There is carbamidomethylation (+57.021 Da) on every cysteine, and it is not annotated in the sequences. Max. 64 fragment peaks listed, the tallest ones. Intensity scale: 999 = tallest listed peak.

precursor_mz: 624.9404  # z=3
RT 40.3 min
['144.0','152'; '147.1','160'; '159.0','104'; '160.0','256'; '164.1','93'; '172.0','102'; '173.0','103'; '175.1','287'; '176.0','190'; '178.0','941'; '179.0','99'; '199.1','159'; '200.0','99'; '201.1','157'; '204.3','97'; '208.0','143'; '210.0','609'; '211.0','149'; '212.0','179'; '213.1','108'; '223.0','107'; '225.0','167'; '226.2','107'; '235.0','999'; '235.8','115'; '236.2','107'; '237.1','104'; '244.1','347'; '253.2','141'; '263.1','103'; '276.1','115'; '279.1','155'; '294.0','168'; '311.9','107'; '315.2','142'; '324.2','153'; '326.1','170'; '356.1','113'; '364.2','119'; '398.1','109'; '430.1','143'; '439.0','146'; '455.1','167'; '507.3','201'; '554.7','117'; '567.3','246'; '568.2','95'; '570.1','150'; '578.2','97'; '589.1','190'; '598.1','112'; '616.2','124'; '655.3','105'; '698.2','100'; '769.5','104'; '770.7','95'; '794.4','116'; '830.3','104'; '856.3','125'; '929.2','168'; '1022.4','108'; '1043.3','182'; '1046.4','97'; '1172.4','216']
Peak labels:
147.1  y1 +K
244.1  y2 +P
315.2  y3 +A
430.1  y4 +D
567.3  y5 +H
698.2  y6 +M
1043.3  y9 +SEE
1172.4  y10 +E
263.1  b2 +DF
364.2  b3 +T
830.3  b7
1046.4  b9 +SE
235.0  a2
568.2  y5 isotope
Candidate sequences:
#1 DFTSHIESEEMHDAPK (99%)
Precursor error: -0.1 ppm; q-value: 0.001; Cleavage: one end was not made by the enzyme

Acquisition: Proteolysis: trypsin. Method used for fragmentation: HCD. The fragment scans are low resolution (about ±0.5 m/z).